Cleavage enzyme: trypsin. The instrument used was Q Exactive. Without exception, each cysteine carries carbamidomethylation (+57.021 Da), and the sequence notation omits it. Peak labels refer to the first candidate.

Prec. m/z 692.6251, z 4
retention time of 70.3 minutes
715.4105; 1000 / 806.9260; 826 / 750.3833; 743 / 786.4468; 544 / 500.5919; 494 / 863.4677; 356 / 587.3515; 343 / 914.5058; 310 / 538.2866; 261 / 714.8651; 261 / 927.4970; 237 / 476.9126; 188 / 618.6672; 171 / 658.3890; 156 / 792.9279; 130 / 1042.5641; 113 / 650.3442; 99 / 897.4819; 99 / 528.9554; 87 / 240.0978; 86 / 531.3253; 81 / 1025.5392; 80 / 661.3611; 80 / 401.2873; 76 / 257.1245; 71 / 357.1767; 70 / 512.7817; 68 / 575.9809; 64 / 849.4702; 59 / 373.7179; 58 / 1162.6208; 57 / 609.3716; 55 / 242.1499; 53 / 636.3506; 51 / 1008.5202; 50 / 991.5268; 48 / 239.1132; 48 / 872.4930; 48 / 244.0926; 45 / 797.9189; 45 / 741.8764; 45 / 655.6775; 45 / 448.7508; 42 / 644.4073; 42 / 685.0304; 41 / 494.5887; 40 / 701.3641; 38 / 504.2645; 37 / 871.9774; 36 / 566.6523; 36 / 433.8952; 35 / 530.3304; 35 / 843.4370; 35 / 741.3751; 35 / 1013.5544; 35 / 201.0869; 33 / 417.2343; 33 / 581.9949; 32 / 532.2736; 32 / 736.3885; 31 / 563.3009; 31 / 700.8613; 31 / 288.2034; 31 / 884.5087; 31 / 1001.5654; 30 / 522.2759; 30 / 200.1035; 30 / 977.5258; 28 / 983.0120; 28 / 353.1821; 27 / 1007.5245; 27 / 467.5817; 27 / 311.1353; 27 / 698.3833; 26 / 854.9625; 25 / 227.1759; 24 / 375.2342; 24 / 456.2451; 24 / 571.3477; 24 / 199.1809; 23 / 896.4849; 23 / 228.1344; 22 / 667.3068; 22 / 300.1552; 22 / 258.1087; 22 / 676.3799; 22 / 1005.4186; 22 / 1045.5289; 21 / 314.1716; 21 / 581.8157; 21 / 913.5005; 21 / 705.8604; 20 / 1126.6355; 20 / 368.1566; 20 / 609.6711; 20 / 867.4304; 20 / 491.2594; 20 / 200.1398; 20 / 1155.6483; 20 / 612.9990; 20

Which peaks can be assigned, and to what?
288.2034 y2; 401.2873 y3; 530.3304 y4; 587.3515 y5; 658.3890 y6; 715.4105 y7; 786.4468 y8; 914.5058 y9; 1042.5641 y10; 1155.6483 y11; 609.3716 b5; 373.7179 b6++; 417.2343 b7++; 1162.6208 b10; 581.8157 b10++; 650.3442 b11++; 433.8952 b11+++; 714.8651 b12++; 476.9126 b12+++; 750.3833 b13++; 500.5919 b13+++; 806.9260 b14++; 538.2866 b14+++; 863.4677 b15++; 575.9809 b15+++; 927.4970 b16++; 618.6672 b16+++; 991.5268 b17++; 685.0304 b18+++; 698.3833 y7-NH3; 897.4819 y9-NH3; 448.7508 y9-H2O++; 1025.5392 y10-NH3; 512.7817 y10-H2O++; 705.8604 b12-H2O++; 741.3751 b13-H2O++; 741.8764 b13-NH3++; 797.9189 b14-H2O++; 854.9625 b15-NH3++; 983.0120 b17-NH3++; 199.1809 internal LI-CO; 200.1035 internal QA; 201.0869 internal EA; 227.1759 internal LI; 240.0978 internal AGE-H2O; 242.1499 internal IQ; 257.1245 internal QQ; 258.1087 internal AGE; 300.1552 internal GEL; 314.1716 internal EAL

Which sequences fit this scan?
RPLIEHSLSEHEALIQQAGAGELLR
Confidence: 99%